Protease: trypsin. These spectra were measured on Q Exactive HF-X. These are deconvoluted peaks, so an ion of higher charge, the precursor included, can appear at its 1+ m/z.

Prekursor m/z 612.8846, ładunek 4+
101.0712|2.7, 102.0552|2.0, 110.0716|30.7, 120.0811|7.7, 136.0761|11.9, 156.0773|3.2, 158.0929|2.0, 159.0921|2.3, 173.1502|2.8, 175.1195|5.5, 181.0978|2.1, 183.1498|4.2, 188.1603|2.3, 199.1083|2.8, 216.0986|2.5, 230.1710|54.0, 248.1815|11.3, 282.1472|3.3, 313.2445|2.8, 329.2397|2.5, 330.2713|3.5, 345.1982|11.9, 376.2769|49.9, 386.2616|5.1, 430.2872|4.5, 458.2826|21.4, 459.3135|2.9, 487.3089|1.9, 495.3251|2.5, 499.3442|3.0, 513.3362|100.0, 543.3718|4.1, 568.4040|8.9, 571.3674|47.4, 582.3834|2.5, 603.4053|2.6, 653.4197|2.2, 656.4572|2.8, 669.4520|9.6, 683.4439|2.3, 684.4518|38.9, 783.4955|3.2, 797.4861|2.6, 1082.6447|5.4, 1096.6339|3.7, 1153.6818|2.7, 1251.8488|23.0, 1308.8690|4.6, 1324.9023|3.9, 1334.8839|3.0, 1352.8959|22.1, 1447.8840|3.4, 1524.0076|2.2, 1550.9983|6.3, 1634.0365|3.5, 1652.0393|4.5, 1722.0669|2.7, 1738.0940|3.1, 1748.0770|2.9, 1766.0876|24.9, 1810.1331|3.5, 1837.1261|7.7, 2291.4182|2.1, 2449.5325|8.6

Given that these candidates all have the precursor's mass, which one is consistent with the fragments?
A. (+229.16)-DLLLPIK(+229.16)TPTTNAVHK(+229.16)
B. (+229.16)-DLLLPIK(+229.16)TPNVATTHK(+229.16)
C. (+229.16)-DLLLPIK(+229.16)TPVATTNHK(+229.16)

A fits best. Count of matched b and y ions: 15 for A, 9 for B and 9 for C.

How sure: 99%
Peaks accounted for: 513.3362 -> y2; 230.1710 -> whole tag; 376.2769 -> y1; 571.3674 -> b3; 684.4518 -> b4; 110.0716 -> immonium H; 1766.0876 -> b12; 1251.8488 -> b7; 1352.8959 -> b8; 458.2826 -> b2; 345.1982 -> b1; 669.4520 -> internal PIK(+229.16)T; 568.4040 -> internal PIK(+229.16); 1837.1261 -> b13; 1550.9983 -> b10; 430.2872 -> a2; 1652.0393 -> b11; 543.3718 -> a3; 1324.9023 -> a8; 1096.6339 -> y8; 1634.0365 -> b11-H2O; 1738.0940 -> a12; 1334.8839 -> b8-H2O; 1748.0770 -> b12-H2O; 459.3135 -> internal K(+229.16)T; 656.4572 -> a4; 199.1083 -> internal TP; 797.4861 -> y5; 216.0986 -> internal TN; 495.3251 -> y2-H2O; 683.4439 -> y4; 181.0978 -> internal TP-H2O